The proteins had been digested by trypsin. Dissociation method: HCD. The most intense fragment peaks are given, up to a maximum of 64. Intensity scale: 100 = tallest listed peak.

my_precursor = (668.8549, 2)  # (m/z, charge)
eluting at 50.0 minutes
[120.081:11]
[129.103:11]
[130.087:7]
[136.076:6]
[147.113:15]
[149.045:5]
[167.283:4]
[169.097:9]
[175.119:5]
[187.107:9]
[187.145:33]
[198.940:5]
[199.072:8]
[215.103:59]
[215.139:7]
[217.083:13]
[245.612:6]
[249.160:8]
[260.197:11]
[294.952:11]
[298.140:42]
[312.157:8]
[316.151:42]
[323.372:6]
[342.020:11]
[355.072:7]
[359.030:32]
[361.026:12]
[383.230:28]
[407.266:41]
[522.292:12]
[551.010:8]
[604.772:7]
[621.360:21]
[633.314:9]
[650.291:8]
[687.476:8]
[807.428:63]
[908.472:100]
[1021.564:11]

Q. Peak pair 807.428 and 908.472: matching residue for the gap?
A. Observed 101.044, residue mass 101.048, matched to threonine (T).

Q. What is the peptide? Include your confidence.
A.
- VDTLTGEVN[Deamidated]FLK, probability 99%

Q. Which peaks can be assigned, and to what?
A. 120.081 imm. F | 129.103 y1-H2O | 130.087 y1-NH3 | 147.113 y1 | 187.107 a2 | 187.145 int(TL-CO) | 199.072 int(DT-H2O) | 215.103 b2 | 215.139 int(TL) | 217.083 int(DT) | 260.197 y2 | 298.140 b3-H2O | 316.151 b3 | 407.266 y3 | 522.292 y4 | 621.360 y5 | 807.428 y7 | 908.472 y8 | 1021.564 y9

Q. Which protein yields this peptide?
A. Keratin, type II cytoskeletal 1b (KRT77, Q7Z794), residues 289 to 300.

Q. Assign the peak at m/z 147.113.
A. At m/z 147.113 the ion is y1, which denotes the last residue (K), charge 1+.